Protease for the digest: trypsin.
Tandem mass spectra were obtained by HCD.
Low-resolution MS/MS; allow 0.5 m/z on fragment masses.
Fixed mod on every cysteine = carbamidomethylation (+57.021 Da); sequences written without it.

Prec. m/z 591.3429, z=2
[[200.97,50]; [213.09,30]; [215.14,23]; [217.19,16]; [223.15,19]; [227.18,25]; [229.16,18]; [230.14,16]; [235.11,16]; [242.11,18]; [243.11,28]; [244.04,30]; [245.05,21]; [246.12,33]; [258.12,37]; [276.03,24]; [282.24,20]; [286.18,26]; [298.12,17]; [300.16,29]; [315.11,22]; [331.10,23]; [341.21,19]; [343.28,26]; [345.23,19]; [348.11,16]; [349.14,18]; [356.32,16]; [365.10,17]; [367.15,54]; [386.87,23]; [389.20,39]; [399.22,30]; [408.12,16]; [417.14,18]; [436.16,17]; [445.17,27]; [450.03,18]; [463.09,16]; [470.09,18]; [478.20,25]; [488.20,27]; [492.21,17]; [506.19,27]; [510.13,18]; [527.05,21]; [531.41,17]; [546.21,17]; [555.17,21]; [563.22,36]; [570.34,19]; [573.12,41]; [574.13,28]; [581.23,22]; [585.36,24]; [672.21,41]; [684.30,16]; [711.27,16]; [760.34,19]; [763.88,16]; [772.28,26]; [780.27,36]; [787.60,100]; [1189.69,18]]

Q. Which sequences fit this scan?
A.
* (-17.03)-QIGIDALVIEK, 0.99

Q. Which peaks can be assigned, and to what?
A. 787.60 (y7); 367.15 (a4); 672.21 (y6); 389.20 (y3); 258.12 (y2-H2O); 563.22 (b6-H2O); 488.20 (y4); 276.03 (y2); 581.23 (b6); 282.24 (b3); 510.13 (b5); 492.21 (b5-H2O)

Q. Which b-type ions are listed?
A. b3, b5 and b6.

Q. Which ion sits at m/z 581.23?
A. m/z: 581.23 | Ion: b6 | Description: the first 6 residues (QIGIDA), charge 1+

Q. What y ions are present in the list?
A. y2, y3, y4, y6 and y7.